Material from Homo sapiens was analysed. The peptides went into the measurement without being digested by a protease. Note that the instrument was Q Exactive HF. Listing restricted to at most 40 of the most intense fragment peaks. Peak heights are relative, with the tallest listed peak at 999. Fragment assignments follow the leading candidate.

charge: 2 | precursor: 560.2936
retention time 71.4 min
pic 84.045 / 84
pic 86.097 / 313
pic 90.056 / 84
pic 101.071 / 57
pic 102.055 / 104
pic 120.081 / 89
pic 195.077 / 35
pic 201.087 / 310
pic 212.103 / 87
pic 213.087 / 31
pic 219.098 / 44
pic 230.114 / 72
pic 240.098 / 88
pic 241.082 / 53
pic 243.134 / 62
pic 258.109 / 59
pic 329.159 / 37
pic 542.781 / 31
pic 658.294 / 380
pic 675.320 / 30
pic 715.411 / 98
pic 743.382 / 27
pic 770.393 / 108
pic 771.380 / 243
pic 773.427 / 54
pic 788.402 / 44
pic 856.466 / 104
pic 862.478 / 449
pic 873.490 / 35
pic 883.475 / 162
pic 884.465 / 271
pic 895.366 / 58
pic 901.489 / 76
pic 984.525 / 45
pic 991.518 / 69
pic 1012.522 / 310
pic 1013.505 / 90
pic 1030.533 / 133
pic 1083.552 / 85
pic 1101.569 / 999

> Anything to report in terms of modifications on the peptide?
No reportable modification.

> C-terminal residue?
Alanine [A].

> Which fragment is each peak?
90.06 y1+ +A
219.10 y2+ +E
715.41 y6+
862.48 y7+ +F
991.52 y8+ +E
258.11 b2+ +QE
675.32 b5+ +FNR
788.40 b6+ +L
901.49 b7+ +L
1030.53 b8+ +E
201.09 y2-H2O+
240.10 b2-H2O+
241.08 b2-NH3+
658.29 b5-NH3+
329.16 b5-H2O++
770.39 b6-H2O+
771.38 b6-NH3+
883.48 b7-H2O+
884.47 b7-NH3+
1012.52 b8-H2O+
1013.51 b8-NH3+
101.07 a1+
230.11 a2+
873.49 a7+
243.13 internal LE
84.05 imm(E-H2O)
86.10 imm(L/I)
102.06 imm(E)
120.08 imm(F)

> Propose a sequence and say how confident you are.
QEFNRLLEA (confidence 0.99)

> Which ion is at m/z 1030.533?
Peak m/z 1030.533 -> b8+: the first 8 residues (QEFNRLLE), charge 1+.

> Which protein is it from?
Lysine-specific histone demethylase 1A (KDM1A, O60341), residues 380 to 388.